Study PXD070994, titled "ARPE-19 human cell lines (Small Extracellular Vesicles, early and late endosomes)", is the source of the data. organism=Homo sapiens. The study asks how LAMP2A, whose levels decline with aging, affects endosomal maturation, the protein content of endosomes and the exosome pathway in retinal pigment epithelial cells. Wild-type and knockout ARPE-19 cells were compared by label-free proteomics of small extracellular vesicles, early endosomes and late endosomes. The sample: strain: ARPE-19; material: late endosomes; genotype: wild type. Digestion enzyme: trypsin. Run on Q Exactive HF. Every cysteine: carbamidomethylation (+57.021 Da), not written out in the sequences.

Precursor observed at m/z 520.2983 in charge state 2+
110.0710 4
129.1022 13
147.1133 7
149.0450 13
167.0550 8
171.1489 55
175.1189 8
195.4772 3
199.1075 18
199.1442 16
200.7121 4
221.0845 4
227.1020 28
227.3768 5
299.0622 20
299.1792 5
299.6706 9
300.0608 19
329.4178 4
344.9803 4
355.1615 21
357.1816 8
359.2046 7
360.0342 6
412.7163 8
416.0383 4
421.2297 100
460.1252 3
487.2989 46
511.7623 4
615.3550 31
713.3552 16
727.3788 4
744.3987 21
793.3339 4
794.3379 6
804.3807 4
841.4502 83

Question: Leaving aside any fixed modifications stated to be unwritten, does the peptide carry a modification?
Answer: No, none to report.

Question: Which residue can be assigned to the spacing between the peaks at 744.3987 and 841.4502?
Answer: The spacing comes out at 97.0515. That corresponds to proline (P), residue mass 97.0528.

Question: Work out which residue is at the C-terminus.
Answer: Lysine (K)

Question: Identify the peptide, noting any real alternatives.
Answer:
- VVPEQPSRK: very strong

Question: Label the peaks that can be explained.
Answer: 129.1022 y1-H2O, 147.1133 y1, 171.1489 a2, 199.1075 PE-CO internal, 199.1442 b2, 227.1020 PE internal, 299.1792 y5-H2O²⁺, 299.6706 y5-NH3²⁺, 355.1615 PEQ internal, 412.7163 y7-NH3²⁺, 421.2297 y7²⁺, 487.2989 y4, 615.3550 y5, 727.3788 y6-NH3, 744.3987 y6, 841.4502 y7

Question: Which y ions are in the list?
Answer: y1, y4, y5, y6 and y7.